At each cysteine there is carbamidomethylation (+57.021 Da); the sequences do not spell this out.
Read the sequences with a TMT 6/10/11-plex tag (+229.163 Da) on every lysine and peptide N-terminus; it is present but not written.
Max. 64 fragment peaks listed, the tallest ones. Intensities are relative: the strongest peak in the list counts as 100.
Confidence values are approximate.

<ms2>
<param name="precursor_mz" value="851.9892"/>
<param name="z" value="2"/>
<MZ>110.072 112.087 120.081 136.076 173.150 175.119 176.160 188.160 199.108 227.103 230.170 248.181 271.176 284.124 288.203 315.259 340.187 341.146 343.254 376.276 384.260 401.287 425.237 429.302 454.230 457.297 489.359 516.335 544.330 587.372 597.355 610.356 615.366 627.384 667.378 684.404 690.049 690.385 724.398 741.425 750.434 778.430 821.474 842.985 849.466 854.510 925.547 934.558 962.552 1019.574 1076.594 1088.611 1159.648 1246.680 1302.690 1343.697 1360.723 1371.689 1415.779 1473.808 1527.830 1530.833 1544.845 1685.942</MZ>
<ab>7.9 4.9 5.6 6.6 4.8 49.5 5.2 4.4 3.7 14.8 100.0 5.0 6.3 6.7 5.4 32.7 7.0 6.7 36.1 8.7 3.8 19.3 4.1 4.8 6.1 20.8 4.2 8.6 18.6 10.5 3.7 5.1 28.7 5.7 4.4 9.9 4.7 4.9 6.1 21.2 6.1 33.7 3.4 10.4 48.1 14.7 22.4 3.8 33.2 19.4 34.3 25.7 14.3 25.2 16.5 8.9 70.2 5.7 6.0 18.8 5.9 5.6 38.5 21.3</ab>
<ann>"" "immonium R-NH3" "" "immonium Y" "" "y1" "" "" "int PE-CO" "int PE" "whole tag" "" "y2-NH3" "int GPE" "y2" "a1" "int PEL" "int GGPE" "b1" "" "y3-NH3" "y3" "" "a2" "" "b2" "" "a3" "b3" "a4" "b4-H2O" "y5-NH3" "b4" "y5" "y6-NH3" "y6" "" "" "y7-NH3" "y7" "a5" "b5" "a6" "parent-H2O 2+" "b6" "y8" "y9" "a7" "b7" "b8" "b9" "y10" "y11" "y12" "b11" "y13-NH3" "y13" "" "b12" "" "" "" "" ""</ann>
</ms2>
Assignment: INSAYALGGPELLR [confident]
Elemental formula: C74[13C]4H128N19[15N]O22; Calculated monoisotopic mass: 1701.9617 Da; Matched intensity: 84%; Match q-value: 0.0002; Protein: Regulatory protein MsrR (msrR, Q99Q02); Residues: 136-149; Species: Staphylococcus aureus; Residues the ladder does not order: P10-E11

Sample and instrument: The sample was obtained from Staphylococcus aureus. Conditions of this sample: tmt mix: ticagrelor doses and temperatures (2D thermal proteome profiling). The digestion used trypsin. For these measurements the instrument was Q Exactive.